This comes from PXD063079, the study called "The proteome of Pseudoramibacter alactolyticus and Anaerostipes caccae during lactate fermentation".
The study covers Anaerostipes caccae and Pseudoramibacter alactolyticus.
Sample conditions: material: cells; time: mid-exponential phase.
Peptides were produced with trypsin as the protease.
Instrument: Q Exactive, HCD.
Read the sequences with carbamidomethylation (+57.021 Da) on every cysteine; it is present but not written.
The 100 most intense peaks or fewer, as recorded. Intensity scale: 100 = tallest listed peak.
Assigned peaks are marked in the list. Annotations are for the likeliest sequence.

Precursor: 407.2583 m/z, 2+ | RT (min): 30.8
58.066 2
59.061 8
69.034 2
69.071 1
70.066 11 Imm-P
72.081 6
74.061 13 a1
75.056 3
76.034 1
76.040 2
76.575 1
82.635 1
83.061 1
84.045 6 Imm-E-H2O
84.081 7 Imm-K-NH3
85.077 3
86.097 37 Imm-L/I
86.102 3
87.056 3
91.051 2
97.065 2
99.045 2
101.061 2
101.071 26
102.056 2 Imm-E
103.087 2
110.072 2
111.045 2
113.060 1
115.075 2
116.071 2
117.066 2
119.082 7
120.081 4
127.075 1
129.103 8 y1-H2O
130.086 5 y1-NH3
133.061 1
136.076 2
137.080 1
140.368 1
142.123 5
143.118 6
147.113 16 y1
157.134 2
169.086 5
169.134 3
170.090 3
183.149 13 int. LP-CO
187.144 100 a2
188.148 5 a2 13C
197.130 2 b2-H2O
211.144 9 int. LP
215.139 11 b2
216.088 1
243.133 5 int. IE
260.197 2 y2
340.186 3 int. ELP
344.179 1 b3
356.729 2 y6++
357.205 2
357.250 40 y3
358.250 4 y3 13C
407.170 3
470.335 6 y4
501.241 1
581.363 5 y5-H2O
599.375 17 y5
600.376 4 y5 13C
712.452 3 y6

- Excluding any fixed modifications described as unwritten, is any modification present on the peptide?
  No, there is none to report.

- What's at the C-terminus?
  That is lysine (K).

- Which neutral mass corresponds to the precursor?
  M = (m/z − 1.00728) × 2 = 812.502 Da.

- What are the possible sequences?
  TIELPIK
Confidence in the match: firm, 99%
Could also be: none found

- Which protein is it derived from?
  DNA-directed RNA polymerase subunit beta' (rpoC, B0MHE6, Anaerostipes caccae), residues 743 to 749.

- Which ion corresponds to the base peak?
  The m/z 187.144 peak is a2, meaning the first 2 residues (TI), charge 1+, minus CO.